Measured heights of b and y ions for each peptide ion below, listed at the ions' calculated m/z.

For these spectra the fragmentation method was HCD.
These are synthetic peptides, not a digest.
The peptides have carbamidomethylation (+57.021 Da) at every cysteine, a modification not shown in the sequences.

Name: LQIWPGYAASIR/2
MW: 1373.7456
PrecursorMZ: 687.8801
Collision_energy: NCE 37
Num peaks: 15
175.119 8 y1
242.150 90 b2
288.203 1 y2
355.234 14 b3
375.235 2 y3
417.727 5 y8++
446.272 3 y4
517.309 5 y5
541.313 4 b4
680.373 4 y6
737.394 9 y7
834.447 100 y8
1020.526 28 y9
1133.610 23 y10
1261.669 1 y11

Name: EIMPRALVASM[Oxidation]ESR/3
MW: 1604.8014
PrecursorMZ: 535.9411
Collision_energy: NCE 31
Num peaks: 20
175.119 7 y1
243.134 19 b2
262.151 20 y2
269.618 3 y4++
313.134 14 y5++
348.653 8 y6++
391.194 24 y3
398.187 1 y7++
538.229 21 y4
568.298 4 y10++
608.315 7 b11++
616.824 84 y11++
625.261 56 y5
682.345 100 y12++
696.298 63 y6
738.887 7 y13++
811.449 11 b7
910.518 7 b8
979.488 1 y9
981.555 2 b9

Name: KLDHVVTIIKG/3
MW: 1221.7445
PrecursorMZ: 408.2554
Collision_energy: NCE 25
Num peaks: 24
204.134 37 y2
242.186 16 b2
247.640 13 b4++
266.179 3 y5++
297.174 39 b5++
315.713 10 y6++
317.218 24 y3
346.708 39 b6++
365.247 4 y7++
397.232 22 b7++
430.302 17 y4
433.777 7 y8++
453.774 26 b8++
491.290 12 y9++
494.272 78 b4
510.316 6 b9++
531.350 100 y5
547.832 36 y10++
593.341 41 b5
630.419 53 y6
692.409 4 b6
729.487 4 y7
793.457 8 b7
906.541 20 b8